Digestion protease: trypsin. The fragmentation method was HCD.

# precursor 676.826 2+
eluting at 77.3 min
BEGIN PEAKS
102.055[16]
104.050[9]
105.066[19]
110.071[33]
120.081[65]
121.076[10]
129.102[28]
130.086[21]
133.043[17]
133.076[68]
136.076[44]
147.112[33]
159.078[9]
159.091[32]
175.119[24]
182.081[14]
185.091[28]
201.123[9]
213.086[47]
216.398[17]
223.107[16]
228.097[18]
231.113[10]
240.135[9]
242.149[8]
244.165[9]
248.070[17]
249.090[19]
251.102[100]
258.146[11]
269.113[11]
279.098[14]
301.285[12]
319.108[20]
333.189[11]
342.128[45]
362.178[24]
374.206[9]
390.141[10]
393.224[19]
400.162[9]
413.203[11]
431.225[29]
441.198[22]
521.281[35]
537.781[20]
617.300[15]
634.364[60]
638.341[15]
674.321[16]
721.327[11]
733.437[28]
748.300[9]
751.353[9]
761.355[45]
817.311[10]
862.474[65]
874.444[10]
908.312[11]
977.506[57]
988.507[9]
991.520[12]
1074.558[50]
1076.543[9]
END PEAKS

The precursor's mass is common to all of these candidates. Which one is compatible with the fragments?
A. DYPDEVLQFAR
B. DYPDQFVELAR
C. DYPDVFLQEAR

Answer: A
b and y ions with a match: 10 for A, 6 for B and 6 for C.

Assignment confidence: near certain, 99%
Assignments: imm E 102.055 | imm F 120.081 | imm Y 136.076 | y1 175.119 | a2 251.102 | b2 279.098 | internal PDE 342.128 | y3 393.224 | internal PDEV 441.198 | y4 521.281 | y9(2+) 537.781 | y5 634.364 | y6 733.437 | y7 862.474 | y8 977.506 | y9 1074.558